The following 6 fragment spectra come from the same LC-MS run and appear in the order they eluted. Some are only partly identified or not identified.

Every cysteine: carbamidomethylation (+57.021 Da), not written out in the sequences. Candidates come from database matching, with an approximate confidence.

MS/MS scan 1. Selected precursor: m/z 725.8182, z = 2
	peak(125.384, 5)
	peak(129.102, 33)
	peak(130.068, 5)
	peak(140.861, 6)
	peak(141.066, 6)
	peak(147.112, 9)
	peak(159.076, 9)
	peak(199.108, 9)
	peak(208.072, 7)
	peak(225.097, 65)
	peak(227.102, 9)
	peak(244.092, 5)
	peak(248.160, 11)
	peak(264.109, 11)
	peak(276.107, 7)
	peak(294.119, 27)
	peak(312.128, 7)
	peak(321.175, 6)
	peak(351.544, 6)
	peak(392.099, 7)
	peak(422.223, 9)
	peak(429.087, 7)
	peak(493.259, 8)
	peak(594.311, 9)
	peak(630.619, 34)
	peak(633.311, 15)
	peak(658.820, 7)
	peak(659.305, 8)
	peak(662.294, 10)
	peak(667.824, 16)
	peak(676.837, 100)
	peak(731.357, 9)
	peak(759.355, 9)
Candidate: SHSLS[+79.9663]QHTATSSK (prob. 60%) or SHS[+79.9663]LSQHTATSSK (prob. 35%)
Peak identities for the leading candidate: 147.112 y1, 321.175 y3, 422.223 y4, 493.259 y5, 594.311 y6, 225.097 b2, 312.128 b3, 129.102 y1-H2O, 633.311 y12-H3PO4 2+, 294.119 b3-H2O, 759.355 b7-H3PO4

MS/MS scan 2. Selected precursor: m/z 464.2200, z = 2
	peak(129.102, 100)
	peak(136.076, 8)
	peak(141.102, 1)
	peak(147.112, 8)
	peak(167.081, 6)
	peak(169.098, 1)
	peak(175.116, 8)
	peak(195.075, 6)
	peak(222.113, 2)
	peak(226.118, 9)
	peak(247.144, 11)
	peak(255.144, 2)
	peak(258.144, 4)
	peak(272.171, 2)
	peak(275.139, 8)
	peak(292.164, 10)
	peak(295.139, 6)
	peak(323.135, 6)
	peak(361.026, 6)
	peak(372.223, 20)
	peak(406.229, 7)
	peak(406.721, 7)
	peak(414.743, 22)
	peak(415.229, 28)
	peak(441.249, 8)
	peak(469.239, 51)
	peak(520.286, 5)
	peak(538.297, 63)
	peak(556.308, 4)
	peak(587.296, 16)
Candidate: KYPS[+79.9663]PQK (prob. 90%)
Calculated mass: 926.4263 Da
Peak identities: 147.112 y1, 372.223 y3, 292.164 b2, 129.102 y1-H2O, 258.144 y2-NH3, 441.249 y4-H3PO4, 538.297 y5-H3PO4, 275.139 b2-NH3, 415.229 p-H3PO4 2+, 136.076 imm(Y)

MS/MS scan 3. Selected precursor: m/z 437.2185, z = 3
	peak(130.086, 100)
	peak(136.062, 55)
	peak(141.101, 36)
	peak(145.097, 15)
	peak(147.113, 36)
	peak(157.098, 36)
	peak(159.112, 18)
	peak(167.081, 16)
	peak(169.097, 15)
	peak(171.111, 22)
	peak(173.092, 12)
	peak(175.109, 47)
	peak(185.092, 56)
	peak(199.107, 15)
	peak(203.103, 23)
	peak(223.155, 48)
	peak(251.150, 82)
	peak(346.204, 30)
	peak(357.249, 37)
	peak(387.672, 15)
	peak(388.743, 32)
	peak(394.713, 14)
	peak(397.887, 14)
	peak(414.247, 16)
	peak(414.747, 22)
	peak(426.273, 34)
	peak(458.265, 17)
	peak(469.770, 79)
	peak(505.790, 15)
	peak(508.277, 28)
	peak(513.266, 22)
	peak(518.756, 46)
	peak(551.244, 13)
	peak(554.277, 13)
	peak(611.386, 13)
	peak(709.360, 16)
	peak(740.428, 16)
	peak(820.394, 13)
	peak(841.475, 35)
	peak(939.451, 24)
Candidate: TTAPTEGKS[+79.9663]PLK (prob. 99%)
Calculated mass: 1308.6326 Da
Peak identities: 147.113 y1, 357.249 y3, 709.360 y6, 939.451 y8, 518.756 y9 2+, 554.277 y10 2+, 203.103 b2, 130.086 y1-NH3, 426.273 y4-H3PO4, 611.386 y6-H3PO4, 740.428 y7-H3PO4, 820.394 y7-H2O, 841.475 y8-H3PO4, 469.770 y9-H3PO4 2+, 185.092 b2-H2O, 175.109 a2, 141.101 internal-AP-CO, 145.097 internal-TA-CO, 169.097 internal-AP, 171.111 internal-PT-CO, 173.092 internal-TA, 199.107 internal-PT, 513.266 internal-PTEGK

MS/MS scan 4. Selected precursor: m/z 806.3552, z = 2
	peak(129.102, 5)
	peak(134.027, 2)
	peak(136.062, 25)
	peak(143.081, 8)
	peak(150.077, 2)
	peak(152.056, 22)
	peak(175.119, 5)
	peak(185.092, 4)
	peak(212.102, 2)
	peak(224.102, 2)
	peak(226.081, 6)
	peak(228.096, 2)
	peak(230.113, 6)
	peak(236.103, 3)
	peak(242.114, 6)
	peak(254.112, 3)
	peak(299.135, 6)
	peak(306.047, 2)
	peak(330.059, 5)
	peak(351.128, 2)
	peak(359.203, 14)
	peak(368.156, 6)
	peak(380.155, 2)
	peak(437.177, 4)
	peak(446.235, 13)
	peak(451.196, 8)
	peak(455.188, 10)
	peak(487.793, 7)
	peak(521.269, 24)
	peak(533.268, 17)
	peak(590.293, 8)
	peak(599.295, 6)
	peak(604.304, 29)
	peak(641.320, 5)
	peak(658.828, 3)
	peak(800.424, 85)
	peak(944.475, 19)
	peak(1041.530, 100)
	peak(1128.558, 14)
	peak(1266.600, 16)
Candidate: AASSS[+79.9663]SPGSPVASSPSR (prob. 65%) or AASS[+79.9663]SSPGSPVASSPSR (prob. 20%) or AASSSS[+79.9663]PGSPVASSPSR (prob. 10%)
Peak identities for the leading candidate: 175.119 y1, 359.203 y3, 446.235 y4, 533.268 y5, 604.304 y6, 800.424 y8, 944.475 y10, 1041.530 y11, 521.269 y11 2+, 1128.558 y12, 143.081 b2, 230.113 b3, 599.295 y13-H3PO4 2+, 212.102 b3-H2O, 299.135 b4-H2O, 185.092 internal-SP, 224.102 internal-SPG-H2O, 242.114 internal-SPG

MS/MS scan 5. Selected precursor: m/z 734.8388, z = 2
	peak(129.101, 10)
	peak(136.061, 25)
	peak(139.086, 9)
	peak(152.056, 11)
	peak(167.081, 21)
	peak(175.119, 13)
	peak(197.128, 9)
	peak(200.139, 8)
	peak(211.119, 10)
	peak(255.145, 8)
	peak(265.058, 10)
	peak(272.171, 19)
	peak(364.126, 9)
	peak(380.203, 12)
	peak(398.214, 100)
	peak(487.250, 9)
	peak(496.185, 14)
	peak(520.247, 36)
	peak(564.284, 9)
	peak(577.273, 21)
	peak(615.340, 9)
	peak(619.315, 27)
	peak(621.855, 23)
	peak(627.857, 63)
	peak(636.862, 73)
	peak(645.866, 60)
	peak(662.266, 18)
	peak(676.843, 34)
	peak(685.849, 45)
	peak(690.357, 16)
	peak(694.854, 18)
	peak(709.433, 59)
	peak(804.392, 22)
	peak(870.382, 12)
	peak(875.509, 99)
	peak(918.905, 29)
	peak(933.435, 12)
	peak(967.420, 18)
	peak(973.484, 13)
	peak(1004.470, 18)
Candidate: ARST[+79.9663]PS[+79.9663]PVLQPR (prob. 85%)
Calculated mass: 1467.6636 Da
Peak identities: 175.119 y1, 272.171 y2, 709.433 y6, 973.484 y8, 487.250 y8 2+, 496.185 b4, 255.145 y2-NH3, 875.509 y8-H3PO4, 211.119 b2-NH3, 398.214 b4-H3PO4, 662.266 b6-H3PO4, 685.849 p-H3PO4 2+, 364.126 internal-S[+79.9663]PV

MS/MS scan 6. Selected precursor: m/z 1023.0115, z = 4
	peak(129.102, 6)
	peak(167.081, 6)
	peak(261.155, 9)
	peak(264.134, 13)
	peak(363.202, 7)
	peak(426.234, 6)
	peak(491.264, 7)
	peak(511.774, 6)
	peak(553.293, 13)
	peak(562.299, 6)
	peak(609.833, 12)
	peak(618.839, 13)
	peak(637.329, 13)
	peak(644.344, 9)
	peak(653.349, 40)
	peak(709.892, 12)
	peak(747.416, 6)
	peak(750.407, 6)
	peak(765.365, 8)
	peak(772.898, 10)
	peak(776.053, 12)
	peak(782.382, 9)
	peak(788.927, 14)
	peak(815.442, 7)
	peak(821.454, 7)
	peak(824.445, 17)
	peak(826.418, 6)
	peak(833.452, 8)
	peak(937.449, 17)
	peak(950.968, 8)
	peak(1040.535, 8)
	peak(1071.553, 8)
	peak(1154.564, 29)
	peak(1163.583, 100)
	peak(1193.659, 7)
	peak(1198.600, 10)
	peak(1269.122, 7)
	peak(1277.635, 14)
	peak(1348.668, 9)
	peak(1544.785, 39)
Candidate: S[+79.9663]PPVQPHTPVTISLGTAPSLQNNQPVEFNHAINYVNK (prob. 95%)
Calculated mass: 4088.0157 Da
Peak identities: 261.155 y2, 637.329 y5, 750.407 y6, 821.454 y7, 1348.668 y11, 1544.785 y13, 772.898 y13 2+, 950.968 y16 2+, 1071.553 y18 2+, 1163.583 y20 2+, 776.053 y20 3+, 129.102 y1-H2O, 1154.564 y20-H2O 2+, 1269.122 y23-H2O 2+, 167.081 b2-H3PO4, 264.134 b3-H3PO4, 363.202 b4-H3PO4, 491.264 b5-H3PO4, 826.418 b8-H3PO4, 511.774 b10-H3PO4 2+, 562.299 b11-H3PO4 2+, 618.839 b12-H3PO4 2+, 747.416 b15-H3PO4 2+, 833.452 b17-H3PO4 2+, 426.234 internal-PSLQ

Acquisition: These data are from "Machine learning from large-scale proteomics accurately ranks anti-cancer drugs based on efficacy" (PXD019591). The specimen is from Homo sapiens. Recorded for this sample: material: cancer cell line. Proteolytic enzyme: trypsin. What were the spectra measured on? Q Exactive Plus.